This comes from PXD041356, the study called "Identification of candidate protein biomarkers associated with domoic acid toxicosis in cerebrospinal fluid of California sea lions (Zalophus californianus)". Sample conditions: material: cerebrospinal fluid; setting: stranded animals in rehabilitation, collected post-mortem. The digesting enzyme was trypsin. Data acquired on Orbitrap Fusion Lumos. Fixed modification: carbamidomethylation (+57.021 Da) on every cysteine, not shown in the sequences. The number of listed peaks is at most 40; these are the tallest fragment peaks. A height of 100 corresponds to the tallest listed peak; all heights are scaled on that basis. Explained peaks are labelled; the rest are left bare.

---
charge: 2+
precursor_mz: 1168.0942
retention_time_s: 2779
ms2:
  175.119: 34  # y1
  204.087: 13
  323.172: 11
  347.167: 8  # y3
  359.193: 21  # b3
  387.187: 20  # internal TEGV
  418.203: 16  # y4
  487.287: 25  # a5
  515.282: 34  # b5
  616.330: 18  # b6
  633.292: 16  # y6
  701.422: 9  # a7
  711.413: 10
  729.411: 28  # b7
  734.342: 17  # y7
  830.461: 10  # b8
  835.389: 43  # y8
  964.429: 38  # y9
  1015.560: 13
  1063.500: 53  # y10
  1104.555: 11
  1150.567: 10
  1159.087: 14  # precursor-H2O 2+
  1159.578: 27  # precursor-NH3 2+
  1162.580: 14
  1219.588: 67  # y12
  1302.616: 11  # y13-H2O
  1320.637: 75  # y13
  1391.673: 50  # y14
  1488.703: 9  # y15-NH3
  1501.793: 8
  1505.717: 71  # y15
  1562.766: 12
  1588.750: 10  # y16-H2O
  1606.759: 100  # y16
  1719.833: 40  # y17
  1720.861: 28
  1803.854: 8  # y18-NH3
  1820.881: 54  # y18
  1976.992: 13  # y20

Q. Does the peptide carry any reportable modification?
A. Modifications to report: none.

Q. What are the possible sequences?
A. KTEGVTLTNATGVVETTSQAGDR
Estimated confidence: 0.99

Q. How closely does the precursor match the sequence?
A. Calc. m/z 1168.0904, error +3.2 ppm.

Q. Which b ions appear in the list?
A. b3, b5, b6, b7 and b8.

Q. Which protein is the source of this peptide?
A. Protein kinase C and casein kinase substrate in neurons protein 1 (PACSIN1, A0A6J2DR83), residues 322 to 344.